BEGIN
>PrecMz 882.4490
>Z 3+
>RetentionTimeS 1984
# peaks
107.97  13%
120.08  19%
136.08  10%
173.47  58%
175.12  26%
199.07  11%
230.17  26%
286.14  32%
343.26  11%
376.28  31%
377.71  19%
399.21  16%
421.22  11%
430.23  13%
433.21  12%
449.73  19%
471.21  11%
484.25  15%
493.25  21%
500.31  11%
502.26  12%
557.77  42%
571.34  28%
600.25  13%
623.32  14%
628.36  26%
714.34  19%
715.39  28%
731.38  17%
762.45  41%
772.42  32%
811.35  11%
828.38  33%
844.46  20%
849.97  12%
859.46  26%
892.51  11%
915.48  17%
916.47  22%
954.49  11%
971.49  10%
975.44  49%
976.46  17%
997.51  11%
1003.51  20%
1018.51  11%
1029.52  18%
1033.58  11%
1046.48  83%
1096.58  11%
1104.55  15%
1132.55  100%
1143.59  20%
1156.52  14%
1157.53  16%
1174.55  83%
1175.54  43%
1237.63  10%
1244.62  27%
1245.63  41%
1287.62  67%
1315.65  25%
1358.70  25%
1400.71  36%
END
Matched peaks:
m/z 175.12: y1
m/z 399.21: y3
m/z 714.34: y5
m/z 828.38: y6
m/z 975.44: y7
m/z 1046.48: y8
m/z 1174.55: y9
m/z 1287.62: y10
m/z 1400.71: y11
m/z 500.31: b4
m/z 571.34: b5
m/z 628.36: b6
m/z 715.39: b7
m/z 772.42: b8
m/z 859.46: b9
m/z 916.47: b10
m/z 1003.51: b11
m/z 1132.55: b12
m/z 1245.63: b13
m/z 1358.70: b14
m/z 811.35: y6-NH3
m/z 1156.52: y9-H2O
m/z 1157.53: y9-NH3
m/z 1104.55: a12
m/z 120.08: F immonium
m/z 230.17: tag ion
Putative peptide: [+229.1629]-AAAGAGSGSGSEILLQAFNWESHR, very high
Modified residues: a TMT 6/10/11-plex tag on the N-terminus | Chemical formula: C112[13C]4H178N33[15N]O37 | Calculated mass: 2644.3197 Da | Bond coverage: 18 of 23 | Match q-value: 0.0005 | Protein match: Alpha-amylase (CHLRE_08g362450v5, A0A2K3DGK5) | Organism: Chlamydomonas reinhardtii

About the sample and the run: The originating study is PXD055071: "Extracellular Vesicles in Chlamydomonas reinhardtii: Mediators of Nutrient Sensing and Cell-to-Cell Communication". Sample source (organism): Chlamydomonas reinhardtii. The sample was digested using trypsin. Fragmentation: HCD; instrument: Orbitrap Fusion.